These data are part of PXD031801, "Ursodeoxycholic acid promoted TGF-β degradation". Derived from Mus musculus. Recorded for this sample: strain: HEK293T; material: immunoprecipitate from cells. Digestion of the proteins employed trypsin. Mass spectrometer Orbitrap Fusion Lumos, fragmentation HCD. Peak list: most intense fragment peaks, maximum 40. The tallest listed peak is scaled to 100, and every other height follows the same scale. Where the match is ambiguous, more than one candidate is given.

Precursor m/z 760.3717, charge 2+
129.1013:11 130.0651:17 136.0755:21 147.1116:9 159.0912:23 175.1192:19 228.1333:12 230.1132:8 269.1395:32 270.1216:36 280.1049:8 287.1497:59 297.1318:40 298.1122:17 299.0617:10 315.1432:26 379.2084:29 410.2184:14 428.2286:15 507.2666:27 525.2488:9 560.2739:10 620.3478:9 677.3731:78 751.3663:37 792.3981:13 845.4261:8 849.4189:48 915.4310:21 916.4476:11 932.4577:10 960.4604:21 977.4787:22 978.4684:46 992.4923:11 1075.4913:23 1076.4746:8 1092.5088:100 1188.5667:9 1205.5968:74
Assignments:
- 175.1192: y1
- 379.2084: y3
- 507.2666: y4
- 620.3478: y5
- 677.3731: y6
- 792.3981: y7
- 849.4189: y8
- 977.4787: y9
- 1092.5088: y10
- 1205.5968: y11
- 315.1432: b2
- 428.2286: b3
- 960.4604: y9-NH3
- 1188.5667: y11-NH3
- 297.1318: b2-H2O
- 410.2184: b3-H2O
- 525.2488: b4-H2O
- 287.1497: a2
- 751.3663: parent-H2O^2+
- 159.0912: immonium W
Leading candidate: QWLN[+0.9840]QGDGIQGFR [75%]; or QWLNQ[+0.9840]GDGIQGFR [20%]
The peaks do not settle the modification site.